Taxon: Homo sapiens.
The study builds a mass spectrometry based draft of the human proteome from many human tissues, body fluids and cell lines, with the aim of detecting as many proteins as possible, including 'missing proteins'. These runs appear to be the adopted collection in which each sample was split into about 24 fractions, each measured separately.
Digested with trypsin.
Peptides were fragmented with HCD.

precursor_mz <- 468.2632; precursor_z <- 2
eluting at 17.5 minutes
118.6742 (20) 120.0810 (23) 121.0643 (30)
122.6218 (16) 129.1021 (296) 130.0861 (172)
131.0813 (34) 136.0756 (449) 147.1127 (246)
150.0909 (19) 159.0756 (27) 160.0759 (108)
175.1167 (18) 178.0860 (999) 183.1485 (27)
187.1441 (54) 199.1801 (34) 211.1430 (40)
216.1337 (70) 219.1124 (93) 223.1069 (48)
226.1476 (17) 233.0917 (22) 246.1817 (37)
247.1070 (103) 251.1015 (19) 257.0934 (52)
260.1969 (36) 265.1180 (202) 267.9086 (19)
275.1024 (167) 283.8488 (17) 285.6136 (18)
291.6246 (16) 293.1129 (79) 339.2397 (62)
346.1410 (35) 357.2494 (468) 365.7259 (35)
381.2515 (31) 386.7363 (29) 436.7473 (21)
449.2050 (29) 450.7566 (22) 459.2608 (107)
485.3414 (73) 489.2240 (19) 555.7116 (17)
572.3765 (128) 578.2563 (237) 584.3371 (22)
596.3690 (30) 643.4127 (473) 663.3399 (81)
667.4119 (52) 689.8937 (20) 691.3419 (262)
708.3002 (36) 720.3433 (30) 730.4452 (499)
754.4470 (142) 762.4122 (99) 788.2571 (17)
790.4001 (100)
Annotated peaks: 147.1127 = y1 +K | 260.1969 = y2 +L | 357.2494 = y3 +P | 485.3414 = y4 +K | 572.3765 = y5 +S | 643.4127 = y6 +A | 730.4452 = y7 +S | 365.7259 = y7²⁺ | 293.1129 = b2 +[Acetyl]-YS | 129.1021 = y1-H2O | 130.0861 = y1-NH3 | 339.2397 = y3-H2O | 275.1024 = b2-H2O | 346.1410 = b3-H2O | 178.0860 = a1 | 265.1180 = a2 | 459.2608 = precursor-H2O²⁺ | 131.0813 = SA-CO internal | 159.0756 = SA internal | 183.1485 = PL-CO internal | 211.1430 = PL internal | 216.1337 = SK internal | 136.0756 = imm(Y)
Rank 1: [Acetyl]-YSASKPLK [firm, 99%]
Mods: acetylation on the N-terminus; Mass error: -0.6 ppm; Bonds covered: 7 of 7; Protein match: Adenosylhomocysteinase (AHCY, P23526); Location: 39-46; Residues whose order the peaks leave open: none